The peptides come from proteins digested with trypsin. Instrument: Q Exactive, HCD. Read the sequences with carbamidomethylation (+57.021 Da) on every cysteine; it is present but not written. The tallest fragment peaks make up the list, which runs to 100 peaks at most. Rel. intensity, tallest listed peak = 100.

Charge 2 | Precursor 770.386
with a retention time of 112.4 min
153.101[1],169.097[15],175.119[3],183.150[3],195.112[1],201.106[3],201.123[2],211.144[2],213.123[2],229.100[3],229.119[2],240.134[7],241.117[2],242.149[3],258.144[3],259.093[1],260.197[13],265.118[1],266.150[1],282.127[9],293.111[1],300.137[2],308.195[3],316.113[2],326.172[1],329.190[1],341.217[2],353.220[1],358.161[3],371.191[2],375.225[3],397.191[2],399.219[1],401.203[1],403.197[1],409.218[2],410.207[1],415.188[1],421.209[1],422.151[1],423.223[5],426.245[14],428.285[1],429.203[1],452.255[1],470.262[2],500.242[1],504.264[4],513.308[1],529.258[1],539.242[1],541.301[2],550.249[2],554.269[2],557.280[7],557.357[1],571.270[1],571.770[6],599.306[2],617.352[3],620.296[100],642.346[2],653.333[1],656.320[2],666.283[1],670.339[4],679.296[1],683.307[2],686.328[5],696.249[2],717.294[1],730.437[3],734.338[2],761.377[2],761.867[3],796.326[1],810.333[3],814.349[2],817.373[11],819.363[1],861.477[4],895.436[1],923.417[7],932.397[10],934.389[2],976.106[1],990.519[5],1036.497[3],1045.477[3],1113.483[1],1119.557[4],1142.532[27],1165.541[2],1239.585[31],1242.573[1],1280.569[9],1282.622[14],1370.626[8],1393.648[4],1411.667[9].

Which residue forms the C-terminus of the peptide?
Lysine, K.

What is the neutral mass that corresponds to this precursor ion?
1538.757 Da. Working: subtract the proton mass 1.00728 from the m/z, then multiply by 2.

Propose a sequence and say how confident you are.
KEYEEMLIEDLK
Estimated confidence: very high, 99%
Also possible: -

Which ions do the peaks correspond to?
240.134: b2-H2O, 241.117: b2-NH3, 258.144: b2, 260.197: y2, 358.161: internal IED, 375.225: y3, 403.197: b3-H2O, 421.209: b3, 504.264: y4, 550.249: b4, 617.352: y5, 679.296: b5, 730.437: y6, 761.377: precursor-H2O++, 761.867: precursor-NH3++, 810.333: b6, 861.477: y7, 923.417: b7, 990.519: y8, 1036.497: b8, 1119.557: y9, 1165.541: b9, 1280.569: b10, 1282.622: y10, 1393.648: b11, 1411.667: y11
Probable second peptide in the scan: APMPPIDMEMPPGR (2+), giving 169.097: b2, 175.119: y1, 300.137: b3, 329.190: y3, 397.191: b4, 426.245: y4, 686.328: y6, 817.373: y7, 932.397: y8, 1045.477: y9, 1113.483: b10, 1142.532: y10, 1239.585: y11, 1370.626: y12